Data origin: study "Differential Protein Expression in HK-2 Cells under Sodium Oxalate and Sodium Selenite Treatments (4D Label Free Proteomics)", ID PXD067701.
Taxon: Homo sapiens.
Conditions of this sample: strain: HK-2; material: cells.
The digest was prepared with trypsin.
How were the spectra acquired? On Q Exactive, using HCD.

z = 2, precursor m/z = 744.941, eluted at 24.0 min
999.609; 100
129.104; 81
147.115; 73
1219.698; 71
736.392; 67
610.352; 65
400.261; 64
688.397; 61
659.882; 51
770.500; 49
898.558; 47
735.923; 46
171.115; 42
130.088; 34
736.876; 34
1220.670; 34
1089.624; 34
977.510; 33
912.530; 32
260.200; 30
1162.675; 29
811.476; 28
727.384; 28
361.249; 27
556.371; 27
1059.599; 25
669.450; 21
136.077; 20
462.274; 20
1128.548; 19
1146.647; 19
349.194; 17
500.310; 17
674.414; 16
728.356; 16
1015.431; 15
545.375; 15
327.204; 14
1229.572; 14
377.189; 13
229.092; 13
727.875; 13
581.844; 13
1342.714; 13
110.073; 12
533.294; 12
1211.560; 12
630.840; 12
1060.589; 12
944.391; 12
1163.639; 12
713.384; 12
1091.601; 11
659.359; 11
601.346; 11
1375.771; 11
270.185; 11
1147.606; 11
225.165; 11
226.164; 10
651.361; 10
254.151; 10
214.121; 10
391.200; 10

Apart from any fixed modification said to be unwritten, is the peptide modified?
None to report.

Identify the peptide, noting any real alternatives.
IGVGYTQTLRPGVK (99%)

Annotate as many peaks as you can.
129.10 y1-H2O; 130.09 y1-NH3; 136.08 Y immonium; 147.12 y1; 171.12 b2; 214.12 int GVG; 254.15 int PGV; 270.19 b3; 327.20 b4; 377.19 int GVGY; 400.26 y4; 500.31 y9²⁺; 556.37 y5; 581.84 y10²⁺; 601.35 y11-H2O²⁺; 610.35 y11²⁺; 659.88 y12²⁺; 669.45 y6; 688.40 y13²⁺; 770.50 y7; 898.56 y8; 999.61 y9; 1089.62 b10; 1162.68 y10; 1219.70 y11